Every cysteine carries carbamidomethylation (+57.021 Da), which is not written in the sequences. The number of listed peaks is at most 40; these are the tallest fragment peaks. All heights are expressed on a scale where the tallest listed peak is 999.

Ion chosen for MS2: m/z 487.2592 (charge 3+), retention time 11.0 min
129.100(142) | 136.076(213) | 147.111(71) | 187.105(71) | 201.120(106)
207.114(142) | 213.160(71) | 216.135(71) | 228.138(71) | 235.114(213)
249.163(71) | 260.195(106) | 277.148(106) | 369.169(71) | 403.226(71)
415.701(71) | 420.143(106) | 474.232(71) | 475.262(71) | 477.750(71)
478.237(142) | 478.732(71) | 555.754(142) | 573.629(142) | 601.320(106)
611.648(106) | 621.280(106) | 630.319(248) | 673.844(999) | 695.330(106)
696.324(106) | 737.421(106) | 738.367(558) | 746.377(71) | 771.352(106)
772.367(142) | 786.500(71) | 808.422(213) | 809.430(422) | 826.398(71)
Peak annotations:
- 147.111: y1 +K
- 260.195: y2 +I
- 601.320: y5 +PED
- 630.319: y11 2+
- 673.844: y12 2+ +S
- 201.120: b2 +IS
- 746.377: b7
- 129.100: y1-H2O
Sequences that fit:
  ISSNESKLPEDIK - secure
PTMs: none | Elemental formula: C62H106N16O24 | Theoretical neutral mass: 1458.7566 Da | Mass error: -0.6 ppm | Cleavages seen: 6 of 12 | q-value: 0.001

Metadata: Sample conditions: organism: Schwanniomyces etchellsii; strain: CECT 11406; material: yeast cells. Proteins were digested with trypsin. Instrument for these spectra: TripleTOF 6600+.